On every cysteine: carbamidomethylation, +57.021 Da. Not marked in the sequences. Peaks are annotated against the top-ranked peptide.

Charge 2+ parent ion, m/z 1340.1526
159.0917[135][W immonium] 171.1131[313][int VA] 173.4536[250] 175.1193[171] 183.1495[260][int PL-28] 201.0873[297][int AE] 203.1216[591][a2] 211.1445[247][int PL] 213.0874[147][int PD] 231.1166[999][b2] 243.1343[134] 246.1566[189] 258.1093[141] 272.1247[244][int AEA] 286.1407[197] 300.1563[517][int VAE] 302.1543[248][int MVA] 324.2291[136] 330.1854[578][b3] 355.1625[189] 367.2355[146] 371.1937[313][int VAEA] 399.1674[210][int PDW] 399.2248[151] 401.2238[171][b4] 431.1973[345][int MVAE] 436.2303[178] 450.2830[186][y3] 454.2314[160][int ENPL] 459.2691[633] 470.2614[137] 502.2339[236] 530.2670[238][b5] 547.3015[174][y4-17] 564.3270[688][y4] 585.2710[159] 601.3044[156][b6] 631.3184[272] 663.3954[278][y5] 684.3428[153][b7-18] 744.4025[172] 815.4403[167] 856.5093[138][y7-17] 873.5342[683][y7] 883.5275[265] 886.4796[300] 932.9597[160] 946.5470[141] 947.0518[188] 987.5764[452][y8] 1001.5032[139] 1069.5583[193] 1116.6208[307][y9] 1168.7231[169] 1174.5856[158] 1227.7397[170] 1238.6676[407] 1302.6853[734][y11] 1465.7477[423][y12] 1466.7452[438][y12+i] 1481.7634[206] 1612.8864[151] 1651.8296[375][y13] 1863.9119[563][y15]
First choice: VMVAEATNPDWYGEENPLVNFRK
Probability correct: 0.99
Mods: none
Formula: C120H179N31O37S
Calculated mass: 2678.2799 Da
Precursor error: +4.0 ppm
Share of listed intensity explained: 65%
Cleavages seen: 15 of 22
Source protein: Lipoprotein (HMPREF0397_1998, D5RFL3)
Precursor neutral mass: 2678.291 Da

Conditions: Derived from Fusobacterium nucleatum subsp. nucleatum ATCC 23726. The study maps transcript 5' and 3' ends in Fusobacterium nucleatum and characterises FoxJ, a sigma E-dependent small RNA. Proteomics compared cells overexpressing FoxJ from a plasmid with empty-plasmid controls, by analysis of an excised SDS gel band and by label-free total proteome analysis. Recorded for this sample: strain: ATCC 23726; material: cells; genome: NZ_CP028109.1. The digest was prepared with trypsin. Instrument used: Orbitrap Fusion. Fragmentation used: HCD.